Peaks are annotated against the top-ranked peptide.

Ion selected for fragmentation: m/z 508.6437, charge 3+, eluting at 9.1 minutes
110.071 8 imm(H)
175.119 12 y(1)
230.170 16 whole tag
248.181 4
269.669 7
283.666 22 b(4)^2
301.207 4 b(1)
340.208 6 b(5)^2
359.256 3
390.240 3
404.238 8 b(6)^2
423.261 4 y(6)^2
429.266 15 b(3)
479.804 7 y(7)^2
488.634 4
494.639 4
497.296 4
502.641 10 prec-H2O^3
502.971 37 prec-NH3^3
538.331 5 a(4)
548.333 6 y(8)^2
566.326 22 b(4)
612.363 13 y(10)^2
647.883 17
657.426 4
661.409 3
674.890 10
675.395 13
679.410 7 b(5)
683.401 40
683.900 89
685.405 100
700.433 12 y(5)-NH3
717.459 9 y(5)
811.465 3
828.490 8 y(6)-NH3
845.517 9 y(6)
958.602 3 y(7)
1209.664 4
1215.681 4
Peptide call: (tmt)-AGAHLQGGAK(tmt)R, probability 0.99
Modified residues: a TMT 6/10/11-plex tag on the N-terminus and a TMT 6/10/11-plex tag on K10
Bond coverage: 6 of 10
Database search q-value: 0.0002
From protein: Glyceraldehyde-3-phosphate dehydrogenase (GAPDH, P04406)
Position in protein: 108-118

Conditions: Sample organism: Homo sapiens. Experimental condition: material: sperm from semen; clinical group: normal. For digestion, trypsin was used. Tandem mass spectra were obtained on Orbitrap Fusion by means of HCD fragmentation.